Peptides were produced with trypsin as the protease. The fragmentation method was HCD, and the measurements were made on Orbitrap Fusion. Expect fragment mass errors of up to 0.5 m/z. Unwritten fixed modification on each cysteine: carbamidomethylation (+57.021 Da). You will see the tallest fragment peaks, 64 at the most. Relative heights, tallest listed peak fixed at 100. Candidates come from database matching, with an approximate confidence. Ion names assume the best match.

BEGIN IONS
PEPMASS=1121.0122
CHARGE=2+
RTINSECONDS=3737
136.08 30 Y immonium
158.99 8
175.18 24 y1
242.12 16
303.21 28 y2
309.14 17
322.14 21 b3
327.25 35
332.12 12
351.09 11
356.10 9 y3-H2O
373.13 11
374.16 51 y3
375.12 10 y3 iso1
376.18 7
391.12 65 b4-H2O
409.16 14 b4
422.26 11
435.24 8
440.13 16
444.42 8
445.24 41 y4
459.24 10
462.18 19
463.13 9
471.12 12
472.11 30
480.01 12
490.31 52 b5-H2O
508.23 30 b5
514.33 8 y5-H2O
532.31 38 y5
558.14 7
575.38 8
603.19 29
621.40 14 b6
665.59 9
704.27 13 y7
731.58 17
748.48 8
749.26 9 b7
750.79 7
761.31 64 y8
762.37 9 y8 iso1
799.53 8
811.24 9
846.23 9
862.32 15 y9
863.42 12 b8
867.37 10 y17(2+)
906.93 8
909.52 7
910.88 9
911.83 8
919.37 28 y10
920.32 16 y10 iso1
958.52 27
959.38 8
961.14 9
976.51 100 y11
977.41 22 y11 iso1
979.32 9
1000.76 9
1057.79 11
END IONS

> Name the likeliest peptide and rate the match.
- SAYSVLQNDTWGGTGGDSAAQR (prob. 99%)

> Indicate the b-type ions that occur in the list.
b3, b4, b5, b6, b7 and b8.

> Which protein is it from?
TonB-dependent receptor (NS258_12090, A0A147J7A6, Sphingomonas sanguinis), residues 525 to 546; the same sequence is also encoded elsewhere (other genes: 3).